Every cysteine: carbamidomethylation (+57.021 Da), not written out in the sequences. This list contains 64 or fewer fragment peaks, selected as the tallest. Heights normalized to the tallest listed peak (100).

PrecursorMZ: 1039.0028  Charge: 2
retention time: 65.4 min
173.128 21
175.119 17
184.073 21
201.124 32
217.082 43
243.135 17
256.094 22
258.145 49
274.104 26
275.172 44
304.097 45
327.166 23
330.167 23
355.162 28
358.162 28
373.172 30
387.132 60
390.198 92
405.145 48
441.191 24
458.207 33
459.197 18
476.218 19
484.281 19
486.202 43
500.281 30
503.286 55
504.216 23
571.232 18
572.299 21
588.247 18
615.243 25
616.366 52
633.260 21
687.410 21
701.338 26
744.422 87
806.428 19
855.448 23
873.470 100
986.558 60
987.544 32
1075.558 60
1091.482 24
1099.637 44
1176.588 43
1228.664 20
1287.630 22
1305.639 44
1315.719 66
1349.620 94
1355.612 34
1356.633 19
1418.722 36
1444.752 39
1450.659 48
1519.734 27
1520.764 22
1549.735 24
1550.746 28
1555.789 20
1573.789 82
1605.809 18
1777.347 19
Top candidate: MGDTVEESELIEGALIDQK (very strong)
Theoretical neutral mass: 2075.9933 Da; Share of listed intensity explained: 60%; Bond coverage: 15 of 18; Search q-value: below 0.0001; Neutral mass: 2075.991 Da; Stretches of unproven order: M1-D3, Q18-K19
Fragment assignments: 275.172 y2; 390.198 y3; 503.286 y4; 616.366 y5; 687.410 y6; 744.422 y7; 873.470 y8; 986.558 y9; 1099.637 y10; 1228.664 y11; 1315.719 y12; 1444.752 y13; 1573.789 y14; 304.097 b3; 405.145 b4; 504.216 b5; 633.260 b6; 258.145 y2-NH3; 373.172 y3-NH3; 855.448 y8-H2O; 1555.789 y14-H2O; 387.132 b4-H2O; 486.202 b5-H2O; 615.243 b6-H2O; 476.218 a5; 173.128 internal TV-CO; 201.124 internal TV; 217.082 internal DT; 243.135 internal EL; 256.094 internal GDT-H2O; 274.104 internal GDT; 330.167 internal TVE; 358.162 internal VEE

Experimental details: Enzymatic digestion was performed using trypsin. Method used for fragmentation: HCD.